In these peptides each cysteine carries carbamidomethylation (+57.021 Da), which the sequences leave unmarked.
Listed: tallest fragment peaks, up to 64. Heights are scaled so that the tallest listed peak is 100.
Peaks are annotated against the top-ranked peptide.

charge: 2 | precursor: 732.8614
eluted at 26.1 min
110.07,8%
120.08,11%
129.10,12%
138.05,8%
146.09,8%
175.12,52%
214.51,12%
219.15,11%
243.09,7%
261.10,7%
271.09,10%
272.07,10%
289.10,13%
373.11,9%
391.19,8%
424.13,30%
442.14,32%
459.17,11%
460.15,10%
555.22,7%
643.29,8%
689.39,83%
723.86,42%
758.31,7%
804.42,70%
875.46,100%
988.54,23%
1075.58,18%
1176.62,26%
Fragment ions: 175.12 -> y1 | 391.19 -> y3 | 689.39 -> y6 | 804.42 -> y7 | 875.46 -> y8 | 988.54 -> y9 | 1075.58 -> y10 | 1176.62 -> y11 | 289.10 -> b2 | 271.09 -> b2-H2O | 272.07 -> b2-NH3 | 373.11 -> b3-NH3 | 459.17 -> b4-H2O | 460.15 -> b4-NH3 | 643.29 -> b6-H2O | 758.31 -> b7-H2O | 261.10 -> a2 | 723.86 -> parent-H2O^2+
Sequence: QCTSIAN[+0.9840]GKITDR (99%)
Mods: deamidation on N7
Molecular formula: C58H101N19O23S
Monoisotopic mass: 1463.7038 Da
Error: +3.0 ppm
Explained intensity: 78%
Backbone bonds with an ion: 8 of 12
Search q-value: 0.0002
Precursor neutral mass: 1463.708 Da
Stretches of unproven order: Q1-C2, G8-I10, T11-D12

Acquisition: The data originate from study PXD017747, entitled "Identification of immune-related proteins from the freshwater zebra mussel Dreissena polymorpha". In terms of species, the sample is from Dreissena polymorpha. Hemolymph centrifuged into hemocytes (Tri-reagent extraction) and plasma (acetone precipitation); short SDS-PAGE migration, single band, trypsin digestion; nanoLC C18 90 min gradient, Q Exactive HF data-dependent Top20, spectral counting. Proteolysis: trypsin. Spectrometer: Q Exactive HF.